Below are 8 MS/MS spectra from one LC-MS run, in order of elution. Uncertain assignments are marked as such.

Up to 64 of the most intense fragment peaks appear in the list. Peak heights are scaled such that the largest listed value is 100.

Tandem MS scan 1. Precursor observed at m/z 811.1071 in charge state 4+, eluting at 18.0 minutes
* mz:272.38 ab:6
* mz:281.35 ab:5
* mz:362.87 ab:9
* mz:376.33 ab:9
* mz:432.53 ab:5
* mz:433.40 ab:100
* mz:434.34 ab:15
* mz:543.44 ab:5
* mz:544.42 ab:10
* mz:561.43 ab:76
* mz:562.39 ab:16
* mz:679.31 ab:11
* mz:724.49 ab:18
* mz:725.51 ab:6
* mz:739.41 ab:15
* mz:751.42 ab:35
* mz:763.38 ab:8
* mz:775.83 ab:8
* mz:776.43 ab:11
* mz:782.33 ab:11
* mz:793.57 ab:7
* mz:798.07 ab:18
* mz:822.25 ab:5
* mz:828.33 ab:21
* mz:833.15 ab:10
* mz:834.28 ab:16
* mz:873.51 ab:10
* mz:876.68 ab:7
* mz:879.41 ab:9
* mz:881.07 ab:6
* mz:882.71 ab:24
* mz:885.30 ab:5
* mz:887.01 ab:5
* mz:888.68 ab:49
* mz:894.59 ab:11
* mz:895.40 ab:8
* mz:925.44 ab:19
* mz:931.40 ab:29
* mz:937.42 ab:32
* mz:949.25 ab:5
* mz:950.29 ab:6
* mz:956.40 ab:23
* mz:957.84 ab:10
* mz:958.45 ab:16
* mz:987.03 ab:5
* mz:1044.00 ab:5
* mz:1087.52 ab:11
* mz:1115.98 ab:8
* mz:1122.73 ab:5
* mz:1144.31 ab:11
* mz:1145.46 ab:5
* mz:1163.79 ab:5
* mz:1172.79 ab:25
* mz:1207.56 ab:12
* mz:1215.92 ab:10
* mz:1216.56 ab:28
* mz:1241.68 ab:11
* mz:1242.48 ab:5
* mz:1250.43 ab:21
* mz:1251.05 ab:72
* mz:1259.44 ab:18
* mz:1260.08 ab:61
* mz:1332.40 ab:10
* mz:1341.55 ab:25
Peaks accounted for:
  376.33 y1 +K[TMT6plex]
  433.40 y2 +G
  561.43 y3 +Q
  281.35 y3 2+
  724.49 y4 +Y
  362.87 y4 2+
  876.68 b20 2+
  957.84 b21 2+ +Y
  1144.31 b27 2+
  1172.79 b28 2+ +G
  1215.92 b29 2+ +S
  543.44 y3-H2O
  544.42 y3-NH3
  793.57 y5-H2O
  1241.68 b14-H2O
  739.41 a9
  1259.44 b14 or b30 2+
  434.34 y2 M+1
  562.39 y3 M+1
  725.51 y4 M+1
Plausible peptides:
1) SGGNSYGSGGASYNPGSHGGYGGGSGGGSSYQGK[TMT6plex]	90%
Monoisotopic mass: 3240.3932 Da; Precursor error: +1.9 ppm

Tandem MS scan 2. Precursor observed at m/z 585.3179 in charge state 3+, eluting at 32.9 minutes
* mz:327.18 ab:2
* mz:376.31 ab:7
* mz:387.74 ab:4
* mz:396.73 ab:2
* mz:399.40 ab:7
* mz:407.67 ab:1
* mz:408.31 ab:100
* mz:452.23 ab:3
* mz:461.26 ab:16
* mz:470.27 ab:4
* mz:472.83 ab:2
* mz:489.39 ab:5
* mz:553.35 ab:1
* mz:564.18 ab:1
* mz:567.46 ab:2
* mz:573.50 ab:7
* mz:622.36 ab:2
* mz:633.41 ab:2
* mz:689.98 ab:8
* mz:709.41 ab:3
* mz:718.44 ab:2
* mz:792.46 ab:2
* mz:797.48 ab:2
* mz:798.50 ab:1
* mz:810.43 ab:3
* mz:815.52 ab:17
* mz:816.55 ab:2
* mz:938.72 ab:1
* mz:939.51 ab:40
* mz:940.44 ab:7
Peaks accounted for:
  376.31 y1 +K[TMT6plex]
  489.39 y2 +L
  718.44 y4 +NN[Deamidated]
  815.52 y5 +P
  408.31 y5 2+
  472.83 y6 2+ +E
  622.36 b3 +[TMT6plex]-QTY
  709.41 b4 +S
  810.43 b5 +T
  939.51 b6 +E
  470.27 b6 2+
  461.26 b6-H2O 2+
  816.55 y5 M+1
  940.44 b6 M+1
Plausible peptides:
1) [TMT6plex]-QTYSTEPNN[Deamidated]LK[TMT6plex]	65%
2) [TMT6plex]-QTYSTEPN[Deamidated]NLK[TMT6plex]	30%

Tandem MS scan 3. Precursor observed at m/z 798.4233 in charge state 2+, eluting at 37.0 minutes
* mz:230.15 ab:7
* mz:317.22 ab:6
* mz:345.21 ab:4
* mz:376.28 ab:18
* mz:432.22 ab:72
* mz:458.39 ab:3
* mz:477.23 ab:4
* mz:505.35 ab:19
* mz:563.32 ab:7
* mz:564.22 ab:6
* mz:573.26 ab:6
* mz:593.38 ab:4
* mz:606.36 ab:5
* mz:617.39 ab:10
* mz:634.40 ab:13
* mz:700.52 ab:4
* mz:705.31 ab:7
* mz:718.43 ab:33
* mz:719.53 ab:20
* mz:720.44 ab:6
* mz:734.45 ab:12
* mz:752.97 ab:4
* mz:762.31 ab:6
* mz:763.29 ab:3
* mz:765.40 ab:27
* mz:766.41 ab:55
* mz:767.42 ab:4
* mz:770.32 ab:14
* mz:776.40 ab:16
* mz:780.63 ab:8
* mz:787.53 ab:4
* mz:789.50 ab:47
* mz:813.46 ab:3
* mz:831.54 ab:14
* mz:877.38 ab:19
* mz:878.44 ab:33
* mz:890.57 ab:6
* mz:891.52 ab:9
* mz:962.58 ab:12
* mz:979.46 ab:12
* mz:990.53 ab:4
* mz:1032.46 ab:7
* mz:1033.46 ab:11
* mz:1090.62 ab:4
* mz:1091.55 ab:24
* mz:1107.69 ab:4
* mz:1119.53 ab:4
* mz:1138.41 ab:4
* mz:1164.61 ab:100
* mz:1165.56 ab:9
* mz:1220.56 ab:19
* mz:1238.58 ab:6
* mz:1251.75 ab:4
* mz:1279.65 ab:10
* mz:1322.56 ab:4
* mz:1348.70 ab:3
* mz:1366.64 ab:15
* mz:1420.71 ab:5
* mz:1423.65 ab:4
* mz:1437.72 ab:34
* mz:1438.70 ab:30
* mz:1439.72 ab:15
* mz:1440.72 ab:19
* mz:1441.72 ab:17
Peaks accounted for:
  376.28 y1 +K[TMT6plex]
  505.35 y2 +E
  634.40 y3 +E
  765.40 y4 +M
  878.44 y5 +I
  979.46 y6 +T
  1107.69 y7 +Q
  1164.61 y8 +G
  1279.65 y9 +N[Deamidated]
  317.22 b1 +[TMT6plex]-S
  432.22 b2 +N[Deamidated]
  617.39 b4 +GQ
  718.43 b5 +T
  831.54 b6 +I
  1091.55 b8 +ME
  1220.56 b9 +E
  1090.62 y7-NH3
  813.46 b6-H2O
  962.58 b7 or y6-NH3
  789.50 p-H2O 2+
  719.53 b5 M+1
  1165.56 y8 M+1
Plausible peptides:
1) [TMT6plex]-SN[Deamidated]GQTIMEEK[TMT6plex]	98%
Monoisotopic mass: 1594.8278 Da; Precursor error: +2.6 ppm

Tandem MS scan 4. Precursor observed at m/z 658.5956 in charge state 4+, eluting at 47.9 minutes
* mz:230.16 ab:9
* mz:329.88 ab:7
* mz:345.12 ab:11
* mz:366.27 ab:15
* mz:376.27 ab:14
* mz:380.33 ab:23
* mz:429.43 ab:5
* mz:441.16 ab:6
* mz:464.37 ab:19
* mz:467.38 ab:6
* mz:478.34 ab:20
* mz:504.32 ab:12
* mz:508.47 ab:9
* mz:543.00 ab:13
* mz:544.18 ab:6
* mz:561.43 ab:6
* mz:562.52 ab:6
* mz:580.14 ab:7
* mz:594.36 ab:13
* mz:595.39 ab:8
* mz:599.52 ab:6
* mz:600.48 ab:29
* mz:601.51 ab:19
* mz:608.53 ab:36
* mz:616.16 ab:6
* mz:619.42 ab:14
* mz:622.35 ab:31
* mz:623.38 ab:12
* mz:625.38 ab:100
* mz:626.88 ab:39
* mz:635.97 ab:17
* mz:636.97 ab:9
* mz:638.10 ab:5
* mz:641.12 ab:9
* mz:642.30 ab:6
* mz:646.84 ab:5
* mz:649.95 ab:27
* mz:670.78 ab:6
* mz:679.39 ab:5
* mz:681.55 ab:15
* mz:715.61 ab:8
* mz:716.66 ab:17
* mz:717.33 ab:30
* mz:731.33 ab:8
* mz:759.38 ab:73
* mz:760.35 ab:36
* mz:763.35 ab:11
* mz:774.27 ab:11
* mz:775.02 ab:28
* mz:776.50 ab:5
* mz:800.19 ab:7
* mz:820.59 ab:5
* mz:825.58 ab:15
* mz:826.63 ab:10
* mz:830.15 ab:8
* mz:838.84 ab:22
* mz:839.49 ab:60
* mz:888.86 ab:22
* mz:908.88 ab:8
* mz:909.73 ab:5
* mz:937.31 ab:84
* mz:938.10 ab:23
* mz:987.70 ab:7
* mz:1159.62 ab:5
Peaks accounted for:
  376.27 y1 +K[TMT6plex]
  504.32 y2 +Q
  561.43 y3 +G
  329.88 y4 2+ +P
  508.47 y5 2+ +K[TMT6plex]
  681.55 y7 2+ +C[Carbamidomethyl]W
  717.33 y8 2+ +A
  774.27 y9 2+ +D
  838.84 y10 2+ +E
  888.86 y11 2+ +V
  937.31 y12 2+ +P
  625.38 y12 3+
  670.78 y13 3+ +H
  763.35 y15 3+ +NY
  345.12 b1 +[TMT6plex]-N[Deamidated]
  622.35 b3 +NY
  759.38 b4 +H
  380.33 b4 2+
  543.00 b7 2+ +PVE
  600.48 b8 2+ +D
  635.97 b9 2+ +A
  987.70 b12 2+ +C[Carbamidomethyl]WK[TMT6plex]
  830.15 y10-H2O 2+
  441.16 b2-H2O
  626.88 b9-H2O 2+
  594.36 a3
  731.33 a4
  478.34 b6 2+ or y8 3+
  623.38 b3 M+1
  760.35 b4 M+1
Plausible peptides:
1) [TMT6plex]-N[Deamidated]NYHPVEDAC[Carbamidomethyl]WK[TMT6plex]PGQK[TMT6plex]	65%
2) [TMT6plex]-NN[Deamidated]YHPVEDAC[Carbamidomethyl]WK[TMT6plex]PGQK[TMT6plex]	35%

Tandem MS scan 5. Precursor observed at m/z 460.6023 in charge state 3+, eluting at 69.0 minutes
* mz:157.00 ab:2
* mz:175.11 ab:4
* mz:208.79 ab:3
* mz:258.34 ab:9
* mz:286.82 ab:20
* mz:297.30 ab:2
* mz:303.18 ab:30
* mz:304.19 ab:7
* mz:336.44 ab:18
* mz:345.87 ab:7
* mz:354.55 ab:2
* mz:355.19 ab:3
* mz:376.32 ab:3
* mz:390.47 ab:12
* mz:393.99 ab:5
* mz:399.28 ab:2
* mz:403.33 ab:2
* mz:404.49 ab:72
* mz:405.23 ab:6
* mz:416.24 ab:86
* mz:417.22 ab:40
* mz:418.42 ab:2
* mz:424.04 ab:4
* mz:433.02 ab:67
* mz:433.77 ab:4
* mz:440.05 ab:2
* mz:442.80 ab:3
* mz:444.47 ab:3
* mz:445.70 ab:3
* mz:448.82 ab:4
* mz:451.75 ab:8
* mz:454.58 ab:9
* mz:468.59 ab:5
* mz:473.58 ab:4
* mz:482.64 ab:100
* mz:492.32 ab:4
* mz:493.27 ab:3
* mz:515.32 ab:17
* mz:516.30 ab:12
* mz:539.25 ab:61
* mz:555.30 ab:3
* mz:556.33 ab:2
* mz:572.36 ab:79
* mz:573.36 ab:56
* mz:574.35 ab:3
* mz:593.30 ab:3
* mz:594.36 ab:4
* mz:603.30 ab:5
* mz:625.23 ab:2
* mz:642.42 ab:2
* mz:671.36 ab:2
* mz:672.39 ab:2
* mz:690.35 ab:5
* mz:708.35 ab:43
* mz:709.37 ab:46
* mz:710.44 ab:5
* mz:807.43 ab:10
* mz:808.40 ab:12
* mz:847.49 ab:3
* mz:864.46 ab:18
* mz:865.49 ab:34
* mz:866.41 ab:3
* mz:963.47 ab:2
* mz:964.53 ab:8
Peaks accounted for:
  175.11 y1 +R
  303.18 y2 +Q
  416.24 y3 +L
  515.32 y4 +V
  258.34 y4 2+
  572.36 y5 +G
  286.82 y5 2+
  671.36 y6 +V
  336.44 y6 2+
  444.47 y8 2+ +TD
  492.32 b2 +[TMT6plex]-YV
  593.30 b3 +T
  708.35 b4 +D
  807.43 b5 +V
  404.49 b5 2+
  864.46 b6 +G
  433.02 b6 2+
  963.47 b7 +V
  482.64 b7 2+
  539.25 b8 2+ +L
  555.30 y5-NH3
  690.35 b4-H2O
  454.58 p-H2O 3+
Plausible peptides:
1) [TMT6plex]-YVTDVGVLQR as its M+1 isotope	99%
Monoisotopic mass: 1377.7819 Da

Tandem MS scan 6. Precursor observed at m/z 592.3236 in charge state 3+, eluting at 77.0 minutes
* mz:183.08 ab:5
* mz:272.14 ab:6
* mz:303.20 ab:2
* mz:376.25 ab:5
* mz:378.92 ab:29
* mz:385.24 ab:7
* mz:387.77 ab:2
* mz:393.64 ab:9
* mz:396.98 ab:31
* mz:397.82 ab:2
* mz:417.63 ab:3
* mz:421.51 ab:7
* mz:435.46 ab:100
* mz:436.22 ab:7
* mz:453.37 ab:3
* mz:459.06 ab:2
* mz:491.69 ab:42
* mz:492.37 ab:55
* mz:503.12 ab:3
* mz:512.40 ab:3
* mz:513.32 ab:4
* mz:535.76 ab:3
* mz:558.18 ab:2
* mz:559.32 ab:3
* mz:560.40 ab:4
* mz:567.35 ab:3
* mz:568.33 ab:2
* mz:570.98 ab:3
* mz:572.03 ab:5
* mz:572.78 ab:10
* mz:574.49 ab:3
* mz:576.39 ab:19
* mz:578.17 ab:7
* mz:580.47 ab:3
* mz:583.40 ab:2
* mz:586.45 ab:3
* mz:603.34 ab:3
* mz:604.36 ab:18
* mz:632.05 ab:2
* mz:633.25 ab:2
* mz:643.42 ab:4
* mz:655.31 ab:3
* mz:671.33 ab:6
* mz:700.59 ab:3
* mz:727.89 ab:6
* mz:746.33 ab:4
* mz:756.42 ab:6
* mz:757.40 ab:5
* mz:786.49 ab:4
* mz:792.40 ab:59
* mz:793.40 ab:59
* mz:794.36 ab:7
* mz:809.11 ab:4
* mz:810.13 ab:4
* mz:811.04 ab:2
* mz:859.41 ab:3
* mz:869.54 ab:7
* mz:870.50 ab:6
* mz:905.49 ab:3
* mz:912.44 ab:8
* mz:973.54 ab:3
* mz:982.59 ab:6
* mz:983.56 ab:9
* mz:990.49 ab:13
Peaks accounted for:
  303.20 y3 +GAR
  567.35 y5 +TY
  792.40 y7 +PQ
  396.98 y7 2+
  905.49 y8 +L
  453.37 y8 2+
  583.40 y10 2+ +M[Oxidation]L
  632.05 y11 2+ +P
  512.40 b4
  756.42 b6 +PM[Oxidation]
  378.92 b6 2+
  869.54 b7 +L
  435.46 b7 2+
  982.59 b8 +L
  491.69 b8 2+
  604.36 b10 2+ +PQ
Plausible peptides:
1) [TMT6plex]-APGGPM[Oxidation]LLPQTYGAR as its M+1 isotope	99%
Monoisotopic mass: 1772.9446 Da

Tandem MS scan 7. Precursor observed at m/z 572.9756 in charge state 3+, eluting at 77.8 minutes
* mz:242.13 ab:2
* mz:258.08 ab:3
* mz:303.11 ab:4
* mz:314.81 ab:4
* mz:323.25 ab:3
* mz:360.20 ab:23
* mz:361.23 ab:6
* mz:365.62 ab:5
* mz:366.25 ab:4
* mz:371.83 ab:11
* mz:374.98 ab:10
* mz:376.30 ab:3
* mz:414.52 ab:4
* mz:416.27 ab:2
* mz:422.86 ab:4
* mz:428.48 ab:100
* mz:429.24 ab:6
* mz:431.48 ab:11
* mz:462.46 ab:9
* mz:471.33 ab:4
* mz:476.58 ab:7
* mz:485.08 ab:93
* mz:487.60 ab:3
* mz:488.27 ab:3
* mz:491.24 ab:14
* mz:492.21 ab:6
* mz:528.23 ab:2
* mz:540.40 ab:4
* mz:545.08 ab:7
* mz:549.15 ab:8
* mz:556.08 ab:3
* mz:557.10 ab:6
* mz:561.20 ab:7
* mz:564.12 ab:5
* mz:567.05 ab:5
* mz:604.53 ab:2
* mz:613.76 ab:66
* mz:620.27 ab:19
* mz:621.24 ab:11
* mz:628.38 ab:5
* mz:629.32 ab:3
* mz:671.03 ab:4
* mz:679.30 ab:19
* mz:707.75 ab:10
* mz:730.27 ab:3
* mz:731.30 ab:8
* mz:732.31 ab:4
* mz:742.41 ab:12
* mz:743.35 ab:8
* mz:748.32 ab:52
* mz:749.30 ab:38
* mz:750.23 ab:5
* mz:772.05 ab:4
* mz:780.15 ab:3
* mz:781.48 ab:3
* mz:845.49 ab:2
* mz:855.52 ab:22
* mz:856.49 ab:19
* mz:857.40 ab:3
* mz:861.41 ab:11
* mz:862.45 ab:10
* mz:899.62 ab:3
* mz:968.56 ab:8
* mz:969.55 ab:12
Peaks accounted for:
  303.11 y2 +QR
  360.20 y3 +G
  491.24 y4 +M
  620.27 y5 +E
  748.32 y6 +Q
  374.98 y6 2+
  861.41 y7 +I
  431.48 y7 2+
  628.38 b4
  742.41 b5 +N
  371.83 b5 2+
  855.52 b6 +L
  428.48 b6 2+
  968.56 b7 +I
  485.08 b7 2+
  549.15 b8 2+ +Q
  613.76 b9 2+ +E
  707.75 b11 2+ +MG
  361.23 y3 M+1
  492.21 y4 M+1
Plausible peptides:
1) [TMT6plex]-QQAANLIQEMGQR as its M+1 isotope	95%
Monoisotopic mass: 1714.8987 Da

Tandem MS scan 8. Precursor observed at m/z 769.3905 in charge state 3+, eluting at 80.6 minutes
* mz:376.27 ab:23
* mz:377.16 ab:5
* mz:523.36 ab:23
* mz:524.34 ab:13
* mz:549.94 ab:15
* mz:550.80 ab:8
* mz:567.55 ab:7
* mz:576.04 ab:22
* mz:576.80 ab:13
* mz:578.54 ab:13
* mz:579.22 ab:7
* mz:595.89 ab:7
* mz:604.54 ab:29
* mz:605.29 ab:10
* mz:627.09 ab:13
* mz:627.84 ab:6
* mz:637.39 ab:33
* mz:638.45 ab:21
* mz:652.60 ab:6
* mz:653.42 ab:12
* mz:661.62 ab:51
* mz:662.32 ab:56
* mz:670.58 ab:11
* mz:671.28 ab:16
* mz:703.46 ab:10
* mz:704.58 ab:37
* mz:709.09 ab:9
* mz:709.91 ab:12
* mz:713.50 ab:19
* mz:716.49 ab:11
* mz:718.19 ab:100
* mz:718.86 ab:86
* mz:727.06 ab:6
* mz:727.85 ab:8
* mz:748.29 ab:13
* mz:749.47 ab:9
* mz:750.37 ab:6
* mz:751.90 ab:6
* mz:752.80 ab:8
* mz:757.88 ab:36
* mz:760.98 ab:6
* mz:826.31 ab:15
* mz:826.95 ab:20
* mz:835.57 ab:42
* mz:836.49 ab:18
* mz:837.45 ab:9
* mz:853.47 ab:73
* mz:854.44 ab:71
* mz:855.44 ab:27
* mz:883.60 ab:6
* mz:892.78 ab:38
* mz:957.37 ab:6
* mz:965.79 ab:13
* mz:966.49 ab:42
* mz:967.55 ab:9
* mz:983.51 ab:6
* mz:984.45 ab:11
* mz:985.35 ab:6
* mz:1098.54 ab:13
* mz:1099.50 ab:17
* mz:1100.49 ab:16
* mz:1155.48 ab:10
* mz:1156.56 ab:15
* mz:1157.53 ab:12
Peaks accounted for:
  376.27 y1 +K[TMT6plex]
  523.36 y2 +F
  637.39 y3 +N
  853.47 y5 +SE
  966.49 y6 +I
  576.04 y8 2+ +PS
  604.54 y9 2+ +G
  662.32 y10 2+ +D
  718.86 y11 2+ +L
  983.51 b6
  1098.54 b7 +D
  549.94 b7 2+
  1155.48 b8 +G
  578.54 b8 2+
  627.09 b9 2+ +P
  670.58 b10 2+ +S
  727.06 b11 2+ +I
  965.79 b15 2+
  377.16 y1 M+1
  967.55 y6 M+1
Plausible peptides:
1) [TMT6plex]-HVDEC[Carbamidomethyl]LDGPSISENFK[TMT6plex] as its M+1 isotope	90%
2) [TMT6plex]-HVDEC[Carbamidomethyl]LDGPSISEN[Deamidated]FK[TMT6plex]	5%
Monoisotopic mass: 2304.1462 Da

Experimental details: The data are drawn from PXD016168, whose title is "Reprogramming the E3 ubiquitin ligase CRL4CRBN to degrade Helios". The sample is from Homo sapiens. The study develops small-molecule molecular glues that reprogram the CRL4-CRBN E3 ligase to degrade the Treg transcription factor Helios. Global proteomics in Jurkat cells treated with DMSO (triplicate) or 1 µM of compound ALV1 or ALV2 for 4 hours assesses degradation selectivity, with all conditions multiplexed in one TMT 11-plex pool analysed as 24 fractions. Recorded for this sample: run type: fraction series; strain: Jurkat; material: cells; health: T-cell acute lymphoblastic leukemia cell line; time: 4 hours; tmt channels: vehicle (DMSO) x3, ALV1 1 µM, ALV2 1 µM; fraction: 3. The peptides come from proteins digested with trypsin. For these measurements the instrument was Orbitrap Fusion Lumos and fragmentation was done by CID. Low-resolution MS/MS; allow 0.5 m/z on fragment masses.